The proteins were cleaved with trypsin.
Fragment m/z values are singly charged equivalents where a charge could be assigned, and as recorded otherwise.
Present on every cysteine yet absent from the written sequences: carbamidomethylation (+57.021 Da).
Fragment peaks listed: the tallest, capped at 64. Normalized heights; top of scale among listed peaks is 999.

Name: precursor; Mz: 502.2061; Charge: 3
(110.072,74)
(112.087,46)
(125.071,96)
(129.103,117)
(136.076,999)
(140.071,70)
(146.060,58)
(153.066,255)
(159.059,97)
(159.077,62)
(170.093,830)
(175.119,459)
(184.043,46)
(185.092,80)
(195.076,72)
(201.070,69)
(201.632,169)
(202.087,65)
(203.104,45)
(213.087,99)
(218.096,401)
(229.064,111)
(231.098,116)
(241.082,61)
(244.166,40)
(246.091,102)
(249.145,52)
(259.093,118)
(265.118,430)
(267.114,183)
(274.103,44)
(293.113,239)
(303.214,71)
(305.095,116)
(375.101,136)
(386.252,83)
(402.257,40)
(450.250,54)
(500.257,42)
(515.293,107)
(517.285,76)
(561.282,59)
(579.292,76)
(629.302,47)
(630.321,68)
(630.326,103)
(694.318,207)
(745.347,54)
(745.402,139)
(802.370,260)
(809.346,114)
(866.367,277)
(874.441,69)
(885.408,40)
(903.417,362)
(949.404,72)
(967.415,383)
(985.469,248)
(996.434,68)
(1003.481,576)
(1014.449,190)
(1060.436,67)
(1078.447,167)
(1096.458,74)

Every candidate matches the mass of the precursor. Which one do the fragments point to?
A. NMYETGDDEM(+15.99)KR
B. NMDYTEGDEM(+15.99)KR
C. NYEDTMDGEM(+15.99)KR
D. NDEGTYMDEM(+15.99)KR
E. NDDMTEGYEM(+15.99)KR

It's A: NMYETGDDEM(+15.99)KR. Matching the b and y ions to the spectrum gives 10 for A, 6 for B, 4 for C, 5 for D and 4 for E.

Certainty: very high
Peak labels: 175.12 = y1, 303.21 = y2, 450.25 = y3, 579.29 = y4, 694.32 = y5, 809.35 = y6, 866.37 = y7, 967.42 = y8, 1096.46 = y9, 246.09 = b2, 386.25 = y3-CH4SO, 515.29 = y4-CH4SO, 561.28 = y4-H2O, 630.32 = y5-CH4SO, 745.35 = y6-CH4SO, 802.37 = y7-CH4SO, 903.42 = y8-CH4SO, 949.40 = y8-H2O, 1078.45 = y9-H2O, 229.06 = b2-NH3, 218.10 = a2, 274.10 = int TGD, 112.09 = immonium R-NH3, 136.08 = immonium Y